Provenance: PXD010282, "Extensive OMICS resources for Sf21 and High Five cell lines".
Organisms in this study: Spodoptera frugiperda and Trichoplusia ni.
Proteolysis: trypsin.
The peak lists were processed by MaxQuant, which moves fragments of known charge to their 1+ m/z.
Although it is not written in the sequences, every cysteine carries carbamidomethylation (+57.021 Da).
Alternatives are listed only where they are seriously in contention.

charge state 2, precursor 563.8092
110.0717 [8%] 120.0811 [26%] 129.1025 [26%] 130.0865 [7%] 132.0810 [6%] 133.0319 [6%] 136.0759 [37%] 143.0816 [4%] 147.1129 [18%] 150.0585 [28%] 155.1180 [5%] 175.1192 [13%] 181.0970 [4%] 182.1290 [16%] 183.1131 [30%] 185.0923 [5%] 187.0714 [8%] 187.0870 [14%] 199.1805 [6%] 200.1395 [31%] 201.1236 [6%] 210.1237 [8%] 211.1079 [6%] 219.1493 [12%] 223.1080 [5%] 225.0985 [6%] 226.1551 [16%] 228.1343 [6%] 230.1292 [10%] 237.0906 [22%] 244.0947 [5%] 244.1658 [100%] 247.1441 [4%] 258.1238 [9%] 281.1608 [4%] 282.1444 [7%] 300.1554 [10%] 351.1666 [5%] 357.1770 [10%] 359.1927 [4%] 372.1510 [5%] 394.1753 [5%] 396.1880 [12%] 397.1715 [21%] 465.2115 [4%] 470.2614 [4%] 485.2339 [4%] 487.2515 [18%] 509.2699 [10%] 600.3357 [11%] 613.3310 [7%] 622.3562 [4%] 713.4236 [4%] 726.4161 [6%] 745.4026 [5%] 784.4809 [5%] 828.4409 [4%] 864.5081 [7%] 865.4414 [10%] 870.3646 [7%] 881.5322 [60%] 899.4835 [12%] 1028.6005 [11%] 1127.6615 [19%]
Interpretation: QVADLIGADPK
Certainty: 0.99
Lower-ranked matches: nothing close
PTMs: none
Bond coverage: 8 of 10
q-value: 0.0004
From protein: cysteine desulfurase (LOC118273453, A0A2H1VZL4)
Position in protein: 108-118
Termini: one end was not made by the enzyme
Identified fragments: y1 (147.1129), y2 (244.1658), y3 (359.1927), y5 (487.2515), y6 (600.3357), y7 (713.4236), y8 (828.4409), y9 (899.4835), b2 (228.1343), y1-H2O (129.1025), y1-NH3 (130.0865), y2-H2O (226.1551), b2-H2O (210.1237), b2-NH3 (211.1079), b3-H2O (281.1608), b3-NH3 (282.1444), b4-H2O (396.1880), b4-NH3 (397.1715), b5-H2O (509.2699), b6-H2O (622.3562), b9-H2O (865.4414), a2 (200.1395), int. GAD (244.0947), int. ADL (300.1554), int. IGAD (357.1770)